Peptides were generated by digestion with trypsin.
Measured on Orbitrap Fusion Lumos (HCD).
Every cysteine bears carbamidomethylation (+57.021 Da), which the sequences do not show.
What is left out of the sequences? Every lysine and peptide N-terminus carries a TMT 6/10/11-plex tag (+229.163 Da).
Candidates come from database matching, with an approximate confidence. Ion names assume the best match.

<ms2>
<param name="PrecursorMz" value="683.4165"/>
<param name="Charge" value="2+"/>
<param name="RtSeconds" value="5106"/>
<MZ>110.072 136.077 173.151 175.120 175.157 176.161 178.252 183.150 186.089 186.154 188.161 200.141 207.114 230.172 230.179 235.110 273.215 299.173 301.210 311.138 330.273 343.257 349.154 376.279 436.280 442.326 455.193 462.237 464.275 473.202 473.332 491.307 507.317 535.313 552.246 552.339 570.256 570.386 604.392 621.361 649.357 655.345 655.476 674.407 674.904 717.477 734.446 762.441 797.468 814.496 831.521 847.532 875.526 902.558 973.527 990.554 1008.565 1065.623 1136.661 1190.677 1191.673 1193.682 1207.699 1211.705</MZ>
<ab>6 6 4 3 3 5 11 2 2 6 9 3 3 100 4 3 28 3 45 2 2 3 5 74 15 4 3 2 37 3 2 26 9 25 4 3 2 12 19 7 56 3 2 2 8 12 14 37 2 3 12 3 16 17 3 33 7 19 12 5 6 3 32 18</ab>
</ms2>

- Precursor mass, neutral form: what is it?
  Using (m/z − 1.00728) × 2, the mass is 1364.818 Da.

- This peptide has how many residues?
  8 amino acid residues.

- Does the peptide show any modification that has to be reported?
  No.

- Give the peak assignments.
  376.279	y1+
491.307	y2+
604.392	y3+
717.477	y4+
831.521	y5+
902.558	y6+
1065.623	y7+
301.210	b1+
464.275	b2+
535.313	b3+
649.357	b4+
762.441	b5+
875.526	b6+
990.554	b7+
814.496	y5-NH3+
973.527	b7-NH3+
273.215	a1+
436.280	a2+
507.317	a3+
621.361	a4+
734.446	a5+
847.532	a6+
674.407	prec-H2O++
674.904	prec-NH3++
186.089	int. AN
207.114	int. YA-CO
235.110	int. YA
299.173	int. ANL
349.154	int. YAN
462.237	int. YANL
136.077	Imm-Y
230.172	intact tag

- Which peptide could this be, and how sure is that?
  AYANLIDK
Conf.: firm